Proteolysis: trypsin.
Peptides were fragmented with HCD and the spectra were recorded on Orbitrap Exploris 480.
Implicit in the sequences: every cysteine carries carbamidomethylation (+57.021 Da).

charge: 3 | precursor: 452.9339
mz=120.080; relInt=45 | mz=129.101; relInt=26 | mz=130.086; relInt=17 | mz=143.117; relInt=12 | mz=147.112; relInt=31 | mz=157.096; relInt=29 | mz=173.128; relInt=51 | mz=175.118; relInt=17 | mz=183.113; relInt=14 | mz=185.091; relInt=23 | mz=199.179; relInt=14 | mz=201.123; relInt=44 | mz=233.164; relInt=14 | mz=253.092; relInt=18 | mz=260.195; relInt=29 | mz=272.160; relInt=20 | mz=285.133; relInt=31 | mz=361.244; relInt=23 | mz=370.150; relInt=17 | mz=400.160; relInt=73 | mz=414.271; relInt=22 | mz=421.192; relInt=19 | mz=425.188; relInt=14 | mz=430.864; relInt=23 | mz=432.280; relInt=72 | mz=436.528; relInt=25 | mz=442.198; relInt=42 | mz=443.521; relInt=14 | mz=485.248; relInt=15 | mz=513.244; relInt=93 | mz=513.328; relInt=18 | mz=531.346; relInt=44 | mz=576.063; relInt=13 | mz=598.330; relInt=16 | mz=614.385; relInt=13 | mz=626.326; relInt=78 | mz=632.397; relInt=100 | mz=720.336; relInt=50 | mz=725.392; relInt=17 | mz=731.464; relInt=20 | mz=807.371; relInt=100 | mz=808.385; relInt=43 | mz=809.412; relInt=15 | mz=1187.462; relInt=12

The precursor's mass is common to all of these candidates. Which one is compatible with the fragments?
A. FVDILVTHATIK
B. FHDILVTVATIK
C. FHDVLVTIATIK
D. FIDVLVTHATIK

Answer: B (FHDILVTVATIK). The b and y ions that match come to 4 for A, 12 for B, 6 for C and 4 for D.

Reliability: confident
Peaks accounted for: 120.08 Imm-F | 129.10 y1-H2O | 130.09 y1-NH3 | 147.11 y1 | 173.13 int(VT-CO) | 183.11 int(VT-H2O) | 201.12 int(VT) | 253.09 int(HD) | 260.20 y2 | 272.16 int(TVA) | 285.13 b2 | 361.24 y3 | 400.16 b3 | 414.27 y4-H2O | 432.28 y4 | 485.25 a4 | 513.24 b4 | 531.35 y5 | 598.33 a5 | 614.39 y6-H2O | 626.33 b5 | 632.40 y6 | 725.39 b6 | 731.46 y7